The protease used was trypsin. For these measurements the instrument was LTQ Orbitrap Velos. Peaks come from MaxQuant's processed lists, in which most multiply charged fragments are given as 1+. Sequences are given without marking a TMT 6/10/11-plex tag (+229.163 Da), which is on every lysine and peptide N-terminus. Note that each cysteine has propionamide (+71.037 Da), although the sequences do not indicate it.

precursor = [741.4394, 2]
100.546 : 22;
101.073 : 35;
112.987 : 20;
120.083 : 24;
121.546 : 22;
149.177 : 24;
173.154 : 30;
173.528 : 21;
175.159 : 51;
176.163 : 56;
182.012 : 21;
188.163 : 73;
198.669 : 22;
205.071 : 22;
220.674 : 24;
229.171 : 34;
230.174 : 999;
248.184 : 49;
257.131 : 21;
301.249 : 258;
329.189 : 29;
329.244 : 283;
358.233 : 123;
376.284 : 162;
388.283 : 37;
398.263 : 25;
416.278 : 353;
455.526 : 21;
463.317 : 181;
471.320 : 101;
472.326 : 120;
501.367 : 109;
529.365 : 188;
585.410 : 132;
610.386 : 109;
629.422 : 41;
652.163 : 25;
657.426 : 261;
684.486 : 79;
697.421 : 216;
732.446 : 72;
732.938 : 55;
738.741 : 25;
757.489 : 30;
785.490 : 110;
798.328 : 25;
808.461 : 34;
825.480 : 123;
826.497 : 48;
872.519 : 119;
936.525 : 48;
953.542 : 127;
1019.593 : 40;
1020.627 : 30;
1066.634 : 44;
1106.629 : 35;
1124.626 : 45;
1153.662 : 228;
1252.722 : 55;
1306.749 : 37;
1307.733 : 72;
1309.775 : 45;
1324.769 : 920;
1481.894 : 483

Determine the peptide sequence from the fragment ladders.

The precursor m/z of 741.4394 at charge 2+ translates to a neutral mass of 1480.864 Da.

y series from the C-terminal end, starting value H2O + H+ (19.018):
y1 376.284: +357.266 = K(+229.16)
y2 463.317: +87.033 = S
y3 610.386: +147.069 = F
y4 697.421: +87.035 = S
y5 825.480: +128.059 = Q
y6 953.542: +128.062 = Q
y7 1066.634: +113.092 = L/I
y8 1153.662: +87.028 = S
Last y ion to whole peptide (MH+): 328.21 = V with the terminal +229.16

b-ion series, N-terminus onward, starting at 1.007 (a proton):
b1 329.244: +328.237 = V with the terminal +229.16
b2 416.278: +87.034 = S
b3 529.365: +113.087 = L/I
b4 657.426: +128.061 = Q
b5 785.490: +128.064 = Q
b6 872.519: +87.029 = S
b7 1019.593: +147.074 = F
b8 1106.629: +87.036 = S
From: last b ion; to: whole peptide (MH+ - H2O); difference: 357.23 = K(+229.16)

Answer: the peptide is VSLQQSFSK, with calculated mass 1480.866 Da. The steps do not tell L from I, so the letters chosen there are not shown by the ladders.

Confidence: 0.99
Fragment assignments:
101.07	Q immonium
120.08	F immonium
230.17	whole tag
301.25	a1
329.19	SLQ internal
329.24	b1
376.28	y1
388.28	a2
398.26	b2-18
416.28	b2
463.32	y2
501.37	a3
529.37	b3
610.39	y3
657.43	b4
697.42	y4
732.45	precursor-18^2
732.94	precursor-17^2
757.49	a5
785.49	b5
808.46	y5-17
825.48	y5
872.52	b6
953.54	y6
1019.59	b7
1066.63	y7
1106.63	b8
1153.66	y8
1481.89	precursor